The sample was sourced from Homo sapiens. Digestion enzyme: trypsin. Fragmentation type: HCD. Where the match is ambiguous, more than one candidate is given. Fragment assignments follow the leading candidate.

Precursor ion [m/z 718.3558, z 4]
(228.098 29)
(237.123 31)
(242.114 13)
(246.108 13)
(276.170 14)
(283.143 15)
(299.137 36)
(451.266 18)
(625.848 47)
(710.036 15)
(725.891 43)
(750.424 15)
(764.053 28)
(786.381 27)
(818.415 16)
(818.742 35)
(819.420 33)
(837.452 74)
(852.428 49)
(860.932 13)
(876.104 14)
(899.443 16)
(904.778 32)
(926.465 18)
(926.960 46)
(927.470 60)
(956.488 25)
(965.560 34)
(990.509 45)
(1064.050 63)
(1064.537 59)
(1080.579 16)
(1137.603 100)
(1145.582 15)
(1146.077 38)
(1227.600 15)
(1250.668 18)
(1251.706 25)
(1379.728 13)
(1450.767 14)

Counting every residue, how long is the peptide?
Length: 25 residues.

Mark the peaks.
451.266 y3, 750.424 y5, 837.452 y6, 965.560 y7, 1080.579 y8, 1137.603 y9, 1250.668 y10, 625.848 y10^2, 1379.728 y11, 1450.767 y12, 725.891 y12^2, 926.465 y16^2, 990.509 y17^2, 1064.050 y18^2, 1145.582 y19^2, 764.053 y19^3, 818.415 y20^3, 904.778 y23^3, 246.108 b3, 899.443 b24^3, 228.098 b3-H2O, 299.137 b4-H2O, 276.170 FK internal, 818.742 y20^3 isotope, 1146.077 y19^2 isotope

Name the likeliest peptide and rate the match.
- SASATYYFKDQSAAEIGDKSWLYLR: 99%

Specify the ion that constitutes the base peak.
The annotation at m/z 1137.603 is y9, which stands for the last 9 residues (GDKSWLYLR), charge 1+.

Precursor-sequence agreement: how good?
Theoretical m/z 718.3553; mass error +0.6 ppm.